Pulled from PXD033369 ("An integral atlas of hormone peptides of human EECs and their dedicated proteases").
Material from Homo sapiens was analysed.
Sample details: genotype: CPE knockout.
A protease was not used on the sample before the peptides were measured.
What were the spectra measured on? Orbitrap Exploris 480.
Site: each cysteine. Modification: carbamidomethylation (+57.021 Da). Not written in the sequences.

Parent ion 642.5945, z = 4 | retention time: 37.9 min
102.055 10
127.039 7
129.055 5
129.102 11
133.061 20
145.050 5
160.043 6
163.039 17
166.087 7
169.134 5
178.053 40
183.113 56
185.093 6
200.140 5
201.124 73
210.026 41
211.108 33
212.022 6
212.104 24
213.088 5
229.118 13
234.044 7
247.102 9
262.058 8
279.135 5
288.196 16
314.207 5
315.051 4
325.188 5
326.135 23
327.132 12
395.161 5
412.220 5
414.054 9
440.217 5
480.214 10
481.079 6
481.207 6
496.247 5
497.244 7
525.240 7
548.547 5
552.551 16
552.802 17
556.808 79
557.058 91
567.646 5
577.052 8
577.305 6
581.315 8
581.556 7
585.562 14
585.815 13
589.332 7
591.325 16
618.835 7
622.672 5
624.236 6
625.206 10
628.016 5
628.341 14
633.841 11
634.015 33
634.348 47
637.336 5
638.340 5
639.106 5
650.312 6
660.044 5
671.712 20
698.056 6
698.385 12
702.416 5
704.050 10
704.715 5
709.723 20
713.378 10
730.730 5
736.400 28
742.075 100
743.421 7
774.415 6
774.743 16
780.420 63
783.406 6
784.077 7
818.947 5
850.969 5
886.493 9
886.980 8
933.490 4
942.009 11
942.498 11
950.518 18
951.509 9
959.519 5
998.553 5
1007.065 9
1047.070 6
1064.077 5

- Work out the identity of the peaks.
  102.06 is a1, 133.06 is y1, 201.12 is a2, 211.11 is b2-H2O, 229.12 is b2, 247.10 is y2, 325.19 is int. PNI, 326.14 is b3-H2O, 327.13 is int. DPN, 440.22 is int. DPNI, 552.80 is b10-H2O++, 556.81 is y19++++, 557.06 is y19++++ M+1, 567.65 is y14+++, 585.56 is y20++++, 585.82 is y20++++ M+1, 589.33 is y5, 591.33 is y15+++, 634.02 is y16+++, 634.35 is y16+++ M+1, 638.34 is precursor-NH3++++, 650.31 is b6-H2O, 671.71 is y17+++, 702.42 is y6, 709.72 is y18+++, 742.08 is y19+++, 774.42 is b20+++, 774.74 is b20+++ M+1, 780.42 is y20+++, 850.97 is y14++, 886.49 is y15++, 942.01 is y16-NH3++, 942.50 is y8-NH3, 950.52 is y16++, 959.52 is y8, 998.55 is y17-NH3++, 1007.07 is y17++, 1064.08 is y18++

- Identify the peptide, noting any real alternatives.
  EVDPNIQAVRTQEKEQIKTLNN - 99%